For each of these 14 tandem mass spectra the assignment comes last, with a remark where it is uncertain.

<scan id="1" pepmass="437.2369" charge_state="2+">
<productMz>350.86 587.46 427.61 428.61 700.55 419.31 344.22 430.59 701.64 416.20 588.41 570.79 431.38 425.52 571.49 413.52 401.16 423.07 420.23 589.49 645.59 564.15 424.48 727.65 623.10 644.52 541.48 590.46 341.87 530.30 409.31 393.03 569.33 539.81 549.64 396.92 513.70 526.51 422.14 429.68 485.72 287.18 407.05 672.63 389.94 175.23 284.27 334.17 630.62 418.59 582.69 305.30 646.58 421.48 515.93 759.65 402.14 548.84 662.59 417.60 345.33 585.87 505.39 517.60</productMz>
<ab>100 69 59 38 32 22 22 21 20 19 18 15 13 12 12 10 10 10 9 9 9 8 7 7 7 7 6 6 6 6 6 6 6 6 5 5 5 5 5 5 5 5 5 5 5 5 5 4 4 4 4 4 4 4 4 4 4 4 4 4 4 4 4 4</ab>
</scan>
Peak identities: 284.27: y2 | 287.18: b2 | 344.22: b3 | 350.86: y6^2 | 431.38: y3 | 587.46: y5 | 588.41: y5 13C | 590.46: b5 | 700.55: y6
Assignment: [Acetyl]-MLGVFHK, probability 99%
Modified residues: acetylation on the N-terminus
Precursor mass error: +1.6 ppm

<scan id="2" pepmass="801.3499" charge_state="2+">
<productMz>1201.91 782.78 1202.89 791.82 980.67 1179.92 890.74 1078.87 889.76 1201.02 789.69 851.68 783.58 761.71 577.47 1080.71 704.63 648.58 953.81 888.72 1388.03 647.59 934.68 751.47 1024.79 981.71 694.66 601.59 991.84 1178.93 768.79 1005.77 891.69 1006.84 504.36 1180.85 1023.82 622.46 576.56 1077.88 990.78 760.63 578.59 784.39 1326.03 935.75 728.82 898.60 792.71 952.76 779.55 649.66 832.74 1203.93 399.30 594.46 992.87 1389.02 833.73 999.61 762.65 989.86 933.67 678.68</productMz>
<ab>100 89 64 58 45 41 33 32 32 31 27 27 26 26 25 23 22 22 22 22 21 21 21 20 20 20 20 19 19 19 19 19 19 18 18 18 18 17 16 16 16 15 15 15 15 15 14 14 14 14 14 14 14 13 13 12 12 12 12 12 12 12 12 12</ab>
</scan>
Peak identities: 504.36: y4 | 594.46: a5 | 622.46: b5 | 678.68: y11^2 | 704.63: y6 | 751.47: b6 | 851.68: y7 | 898.60: b7 | 980.67: y8 | 981.71: y8 13C | 999.61: b8 | 1080.71: b9-H2O
Assignment: DMM[Oxidation]DIEFTVQSNR, probability 75%; or DM[Oxidation]MDIEFTVQSNR, probability 15%

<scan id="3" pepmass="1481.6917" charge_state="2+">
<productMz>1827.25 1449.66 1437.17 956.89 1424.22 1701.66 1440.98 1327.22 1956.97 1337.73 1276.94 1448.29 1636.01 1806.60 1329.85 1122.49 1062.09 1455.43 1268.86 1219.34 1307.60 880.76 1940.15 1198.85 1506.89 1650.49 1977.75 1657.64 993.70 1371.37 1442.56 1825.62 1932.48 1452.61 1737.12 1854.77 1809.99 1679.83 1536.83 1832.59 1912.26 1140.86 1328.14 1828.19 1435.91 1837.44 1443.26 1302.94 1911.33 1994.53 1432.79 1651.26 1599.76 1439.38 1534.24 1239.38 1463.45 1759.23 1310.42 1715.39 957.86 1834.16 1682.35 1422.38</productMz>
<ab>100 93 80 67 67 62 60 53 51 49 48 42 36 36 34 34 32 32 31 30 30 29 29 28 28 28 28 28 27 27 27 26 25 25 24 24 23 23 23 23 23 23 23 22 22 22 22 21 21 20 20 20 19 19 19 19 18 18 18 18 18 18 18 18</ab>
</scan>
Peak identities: 993.70: y8 | 1140.86: y9 | 1239.38: y22^2 | 1268.86: y11 | 1440.98: y13 | 1809.99: y17-NH3 | 1827.25: y17 | 1828.19: y17 13C | 1940.15: y18
Assignment: VPAAM[Oxidation]M[Oxidation]YNLLGEAEGDAGFNQAYQTLR, probability 90%
Modified residues: oxidation on M5 and oxidation on M6
Precursor mass error: +1.7 ppm

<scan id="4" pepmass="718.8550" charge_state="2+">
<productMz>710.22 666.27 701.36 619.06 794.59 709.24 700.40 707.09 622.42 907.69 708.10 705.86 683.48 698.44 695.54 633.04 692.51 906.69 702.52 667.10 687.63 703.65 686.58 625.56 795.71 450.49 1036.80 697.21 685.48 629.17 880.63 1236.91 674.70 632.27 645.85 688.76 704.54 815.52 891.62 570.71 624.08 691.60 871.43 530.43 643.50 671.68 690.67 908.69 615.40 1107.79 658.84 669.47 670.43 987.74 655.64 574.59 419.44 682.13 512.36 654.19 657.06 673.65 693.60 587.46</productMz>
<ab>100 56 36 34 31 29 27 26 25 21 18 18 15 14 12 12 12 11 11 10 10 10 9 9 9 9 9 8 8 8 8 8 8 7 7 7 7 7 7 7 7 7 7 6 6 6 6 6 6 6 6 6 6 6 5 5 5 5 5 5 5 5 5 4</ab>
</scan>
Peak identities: 450.49: y3 | 512.36: b5-H2O | 530.43: b5 | 619.06: y11^2 | 622.42: y5 | 625.56: b6-H2O | 643.50: b6 | 700.40: b7 | 710.22: precursor-H2O^2 | 794.59: y7 | 795.71: y7 13C | 815.52: b8 | 907.69: y8 | 908.69: y8 13C | 987.74: b10 | 1036.80: y9
Assignment: TVAEEIGDGDFRK, probability 99%
Modified residues: none
Precursor mass error: +0.8 ppm

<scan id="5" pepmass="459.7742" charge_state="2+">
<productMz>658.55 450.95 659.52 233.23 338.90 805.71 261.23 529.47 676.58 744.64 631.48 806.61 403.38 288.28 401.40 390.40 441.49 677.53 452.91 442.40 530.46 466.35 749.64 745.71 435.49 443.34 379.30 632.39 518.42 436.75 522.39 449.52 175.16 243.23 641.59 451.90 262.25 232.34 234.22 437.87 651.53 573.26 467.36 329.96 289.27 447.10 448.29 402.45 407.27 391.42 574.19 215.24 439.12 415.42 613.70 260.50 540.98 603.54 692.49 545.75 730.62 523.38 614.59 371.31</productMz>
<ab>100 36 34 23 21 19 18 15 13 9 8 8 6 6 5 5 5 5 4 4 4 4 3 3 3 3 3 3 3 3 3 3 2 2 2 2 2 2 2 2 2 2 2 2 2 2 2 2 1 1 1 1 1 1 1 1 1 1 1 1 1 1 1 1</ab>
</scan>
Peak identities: 175.16: y1 | 233.23: a2 | 243.23: b2-H2O | 261.23: b2 | 288.28: y2 | 390.40: b3 | 391.42: b3 13C | 401.40: y3 | 402.45: y3 13C | 403.38: y6^2 | 450.95: precursor-H2O^2 | 518.42: b4 | 529.47: y4 | 530.46: y4 13C | 631.48: b5 | 632.39: b5 13C | 658.55: y5 | 659.52: y5 13C | 744.64: b6 | 745.71: b6 13C | 805.71: y6 | 806.61: y6 13C
Assignment: IFEQLIR, probability 99%
Modified residues: none
Precursor mass error: +0.4 ppm

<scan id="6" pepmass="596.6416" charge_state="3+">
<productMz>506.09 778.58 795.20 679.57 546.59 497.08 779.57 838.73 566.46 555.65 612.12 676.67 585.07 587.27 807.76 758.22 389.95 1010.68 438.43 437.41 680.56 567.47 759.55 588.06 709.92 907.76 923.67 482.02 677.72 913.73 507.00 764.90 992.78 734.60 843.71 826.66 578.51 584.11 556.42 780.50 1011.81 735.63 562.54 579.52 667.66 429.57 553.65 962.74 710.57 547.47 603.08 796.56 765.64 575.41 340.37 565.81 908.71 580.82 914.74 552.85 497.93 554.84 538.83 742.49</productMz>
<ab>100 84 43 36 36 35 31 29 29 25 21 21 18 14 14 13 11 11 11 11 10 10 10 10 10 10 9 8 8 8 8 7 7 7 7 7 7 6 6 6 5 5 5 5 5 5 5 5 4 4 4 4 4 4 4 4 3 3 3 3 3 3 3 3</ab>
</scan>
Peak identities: 389.95: b6^2 | 437.41: y3 | 438.43: b7^2 | 482.02: b8^2 | 497.08: y8-H2O^2 | 506.09: y8^2 | 546.59: b9-H2O^2 or y9-H2O^2 | 555.65: y9^2 or b9^2 | 566.46: y4 | 567.47: y4 13C | 612.12: b10^2 | 676.67: b11^2 | 679.57: y5 | 680.56: y5 13C | 758.22: b12^2 | 778.58: b6 | 779.57: b6 13C | 807.76: b13^2 | 826.66: y6 | 913.73: y7 | 914.74: y7 13C | 962.74: b8 | 1010.68: y8 | 1011.81: y8 13C
Assignment: FRYPDVPSFLEYVR, probability 99%
Modified residues: none
Precursor mass error: -0.7 ppm

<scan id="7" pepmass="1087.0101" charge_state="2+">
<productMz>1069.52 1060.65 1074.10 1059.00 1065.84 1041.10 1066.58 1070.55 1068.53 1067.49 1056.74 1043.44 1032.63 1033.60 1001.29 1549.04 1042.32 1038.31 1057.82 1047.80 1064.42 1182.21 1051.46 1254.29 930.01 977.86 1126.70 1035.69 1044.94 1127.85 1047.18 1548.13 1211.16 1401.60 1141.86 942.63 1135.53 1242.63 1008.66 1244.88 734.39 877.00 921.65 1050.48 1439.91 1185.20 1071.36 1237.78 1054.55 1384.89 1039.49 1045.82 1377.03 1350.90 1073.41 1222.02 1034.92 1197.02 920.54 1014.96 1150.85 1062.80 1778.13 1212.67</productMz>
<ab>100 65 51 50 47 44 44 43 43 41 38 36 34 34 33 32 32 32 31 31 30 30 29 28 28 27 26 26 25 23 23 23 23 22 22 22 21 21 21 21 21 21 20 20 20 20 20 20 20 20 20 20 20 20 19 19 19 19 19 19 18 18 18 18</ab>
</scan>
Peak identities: 734.39: y8 | 920.54: b7 or y9 | 921.65: b16^2
Assignment: WEYSTRPLYGWGNSGSGQK, probability 90%
Modified residues: none
Precursor mass error: +1.5 ppm

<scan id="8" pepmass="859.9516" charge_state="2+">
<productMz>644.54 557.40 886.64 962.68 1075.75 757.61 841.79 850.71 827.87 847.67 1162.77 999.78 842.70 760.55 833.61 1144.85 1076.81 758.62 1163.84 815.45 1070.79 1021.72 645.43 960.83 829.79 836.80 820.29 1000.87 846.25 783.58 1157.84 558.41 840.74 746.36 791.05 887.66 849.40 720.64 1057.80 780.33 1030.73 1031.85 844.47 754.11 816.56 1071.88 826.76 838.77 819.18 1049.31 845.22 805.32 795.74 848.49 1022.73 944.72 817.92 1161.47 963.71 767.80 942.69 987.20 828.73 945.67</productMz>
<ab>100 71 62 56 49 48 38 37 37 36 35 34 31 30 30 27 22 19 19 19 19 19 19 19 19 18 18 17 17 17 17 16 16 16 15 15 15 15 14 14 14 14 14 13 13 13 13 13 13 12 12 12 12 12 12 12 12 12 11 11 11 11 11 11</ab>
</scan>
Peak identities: 557.40: y5 | 558.41: y5 13C | 644.54: y6 | 645.43: y6 13C | 720.64: b7 | 754.11: y14^2 | 757.61: y7 | 758.62: y7 13C | 833.61: b8 | 886.64: y8 | 887.66: y8 13C | 962.68: b9 | 963.71: b9 13C | 999.78: y9 | 1000.87: y9 13C | 1070.79: y10 | 1071.88: y10 13C | 1075.75: b10 | 1076.81: b10 13C | 1157.84: y11 | 1162.77: b11 | 1163.84: b11 13C
Assignment: LVSDFSALELSPVEGR, probability 99%
Modified residues: none
Precursor mass error: -0.0 ppm

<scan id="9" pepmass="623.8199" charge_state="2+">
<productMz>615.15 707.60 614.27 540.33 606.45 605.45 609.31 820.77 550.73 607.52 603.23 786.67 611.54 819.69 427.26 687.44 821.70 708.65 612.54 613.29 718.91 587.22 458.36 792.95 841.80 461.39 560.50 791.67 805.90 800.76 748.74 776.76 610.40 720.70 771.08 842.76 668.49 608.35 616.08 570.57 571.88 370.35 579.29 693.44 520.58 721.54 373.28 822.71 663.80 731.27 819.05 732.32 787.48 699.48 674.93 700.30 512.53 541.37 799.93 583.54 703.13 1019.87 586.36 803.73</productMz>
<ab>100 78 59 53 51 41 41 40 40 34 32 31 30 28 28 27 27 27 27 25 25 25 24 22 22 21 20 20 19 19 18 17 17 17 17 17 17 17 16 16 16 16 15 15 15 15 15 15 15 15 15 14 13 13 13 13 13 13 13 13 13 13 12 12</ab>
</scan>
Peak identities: 427.26: b4 | 461.39: y4 | 540.33: b5 | 541.37: b5 13C | 560.50: y5 | 615.15: precursor-H2O^2 | 687.44: b6 | 707.60: y6 | 708.65: y6 13C | 820.77: y7 | 821.70: y7 13C
Assignment: [Gln->pyro-Glu]-QADEIFVNSIK, probability 90%
Modified residues: cyclisation to pyroglutamate on the N-terminus
Precursor mass error: +0.9 ppm

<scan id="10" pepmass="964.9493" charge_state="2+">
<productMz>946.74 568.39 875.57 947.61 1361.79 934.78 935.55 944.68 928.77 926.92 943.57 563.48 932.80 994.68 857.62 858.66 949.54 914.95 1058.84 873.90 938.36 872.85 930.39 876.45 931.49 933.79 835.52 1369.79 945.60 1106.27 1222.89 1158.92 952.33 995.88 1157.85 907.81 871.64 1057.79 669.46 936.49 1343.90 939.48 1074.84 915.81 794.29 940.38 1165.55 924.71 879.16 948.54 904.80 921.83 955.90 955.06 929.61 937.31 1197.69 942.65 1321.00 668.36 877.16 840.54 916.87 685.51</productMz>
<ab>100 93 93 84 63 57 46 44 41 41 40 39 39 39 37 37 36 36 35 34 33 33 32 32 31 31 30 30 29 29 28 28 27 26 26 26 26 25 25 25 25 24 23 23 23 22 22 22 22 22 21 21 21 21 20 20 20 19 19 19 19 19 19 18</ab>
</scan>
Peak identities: 568.39: y5 | 669.46: y6 | 685.51: y12^2 | 871.64: y8 | 1165.55: y10 | 1222.89: y11 | 1361.79: b12 | 1369.79: y12
Assignment: LAFIDFGM[Oxidation]M[Oxidation]SDTPPQAR, probability 90%
Modified residues: oxidation on M8 and oxidation on M9
Precursor mass error: +1.7 ppm

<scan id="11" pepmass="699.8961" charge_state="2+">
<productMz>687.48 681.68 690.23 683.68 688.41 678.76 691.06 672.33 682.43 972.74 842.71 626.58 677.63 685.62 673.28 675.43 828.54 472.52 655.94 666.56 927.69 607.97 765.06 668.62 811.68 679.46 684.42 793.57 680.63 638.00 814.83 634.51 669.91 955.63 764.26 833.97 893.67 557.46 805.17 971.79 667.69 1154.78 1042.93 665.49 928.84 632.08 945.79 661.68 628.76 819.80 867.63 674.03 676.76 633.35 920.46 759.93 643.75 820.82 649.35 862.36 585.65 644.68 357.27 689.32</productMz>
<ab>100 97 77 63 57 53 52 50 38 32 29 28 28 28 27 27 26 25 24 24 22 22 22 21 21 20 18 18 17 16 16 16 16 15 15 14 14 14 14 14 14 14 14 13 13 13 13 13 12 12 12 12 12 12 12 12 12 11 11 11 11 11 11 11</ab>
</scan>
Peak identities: 472.52: y4 | 557.46: b6 | 585.65: y5 | 607.97: y11^2 | 842.71: y7 | 927.69: b9 | 928.84: b9 13C | 971.79: y8 | 1042.93: y9
Assignment: ALTAAEEKLPEVK, probability 90%
Modified residues: none
Precursor mass error: +0.8 ppm

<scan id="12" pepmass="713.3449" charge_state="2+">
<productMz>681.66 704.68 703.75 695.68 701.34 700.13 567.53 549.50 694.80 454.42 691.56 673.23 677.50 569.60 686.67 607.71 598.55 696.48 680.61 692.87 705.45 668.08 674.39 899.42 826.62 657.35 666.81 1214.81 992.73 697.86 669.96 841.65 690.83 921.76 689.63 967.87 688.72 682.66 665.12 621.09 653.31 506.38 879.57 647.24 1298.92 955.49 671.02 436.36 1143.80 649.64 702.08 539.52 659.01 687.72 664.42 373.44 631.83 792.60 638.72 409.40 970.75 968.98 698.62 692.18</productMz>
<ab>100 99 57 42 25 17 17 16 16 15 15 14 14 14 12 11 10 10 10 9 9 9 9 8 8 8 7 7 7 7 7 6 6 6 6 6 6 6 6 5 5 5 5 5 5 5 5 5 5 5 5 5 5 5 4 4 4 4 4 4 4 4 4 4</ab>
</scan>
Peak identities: 677.50: y6 | 704.68: precursor-H2O^2 | 792.60: y7
Assignment: KGM[Oxidation]TAEDVNAAFR, probability 90%
Modified residues: oxidation on M3
Precursor mass error: +2.4 ppm

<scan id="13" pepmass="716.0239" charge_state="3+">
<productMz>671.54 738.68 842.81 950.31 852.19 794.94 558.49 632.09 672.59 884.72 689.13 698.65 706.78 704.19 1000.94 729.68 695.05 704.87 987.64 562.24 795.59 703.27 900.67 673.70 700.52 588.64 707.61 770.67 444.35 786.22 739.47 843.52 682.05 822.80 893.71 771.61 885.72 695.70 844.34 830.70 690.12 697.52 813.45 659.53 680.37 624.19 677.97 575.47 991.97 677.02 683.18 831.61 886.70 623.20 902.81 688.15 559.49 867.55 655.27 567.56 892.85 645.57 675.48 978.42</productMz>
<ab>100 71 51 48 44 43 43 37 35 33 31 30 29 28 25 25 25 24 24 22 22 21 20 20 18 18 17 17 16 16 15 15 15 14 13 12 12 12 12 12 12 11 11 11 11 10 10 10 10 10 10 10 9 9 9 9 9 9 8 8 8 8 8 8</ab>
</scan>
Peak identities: 444.35: y4 | 558.49: y5 | 559.49: y5 13C | 575.47: b9^2 | 632.09: b10^2 | 645.57: b5-H2O | 671.54: y6 | 672.59: y6 13C | 677.97: y12^2 | 689.13: b11^2 | 738.68: b12^2 | 770.67: y7 | 794.94: b13^2 | 852.19: b14^2 | 884.72: y8 | 885.72: y8 13C | 900.67: b15^2 | 950.31: b16^2
Assignment: EKM[Oxidation]EEEDELLNVLNPVTK, probability 99%
Modified residues: oxidation on M3
Precursor mass error: -0.6 ppm

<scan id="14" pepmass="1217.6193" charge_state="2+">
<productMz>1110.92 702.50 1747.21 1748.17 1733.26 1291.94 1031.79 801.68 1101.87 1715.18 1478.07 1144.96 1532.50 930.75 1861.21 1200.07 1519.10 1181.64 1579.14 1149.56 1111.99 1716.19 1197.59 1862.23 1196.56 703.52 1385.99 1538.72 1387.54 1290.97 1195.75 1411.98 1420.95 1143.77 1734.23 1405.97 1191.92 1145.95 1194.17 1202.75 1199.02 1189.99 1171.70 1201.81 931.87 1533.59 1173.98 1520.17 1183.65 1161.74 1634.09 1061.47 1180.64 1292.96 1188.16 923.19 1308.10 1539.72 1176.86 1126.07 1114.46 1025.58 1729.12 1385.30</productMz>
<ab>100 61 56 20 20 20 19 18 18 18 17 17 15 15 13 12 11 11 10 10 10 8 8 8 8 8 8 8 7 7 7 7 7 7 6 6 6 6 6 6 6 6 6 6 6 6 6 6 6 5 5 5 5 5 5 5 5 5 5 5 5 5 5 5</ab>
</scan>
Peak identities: 702.50: y6 | 703.52: y6 13C | 801.68: y7 | 930.75: y8 | 931.87: y8 13C | 1031.79: y9 | 1101.87: y20-H2O^2 | 1110.92: y20^2 | 1143.77: b11 | 1144.96: y10 | 1145.95: y10 13C | 1290.97: b12 | 1291.94: y11 | 1292.96: y11 13C | 1385.99: b13-H2O | 1420.95: y12 | 1478.07: y13 | 1579.14: y14 | 1634.09: b15 | 1715.18: b16-H2O | 1729.12: y16-H2O | 1733.26: b16 | 1734.23: b16 13C | 1747.21: y16 | 1748.17: y16 13C | 1861.21: y17 | 1862.23: y17 13C
Assignment: TLPVYNPATGEFLTEVPLMGER, probability 99%
Modified residues: none
Precursor mass error: -0.4 ppm

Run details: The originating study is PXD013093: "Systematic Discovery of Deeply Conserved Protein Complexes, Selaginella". Origin (species): Selaginella moellendorffii. The protease used was trypsin. Run on Orbitrap Fusion Lumos. Fragment masses are of low resolution, good to about 0.5 m/z.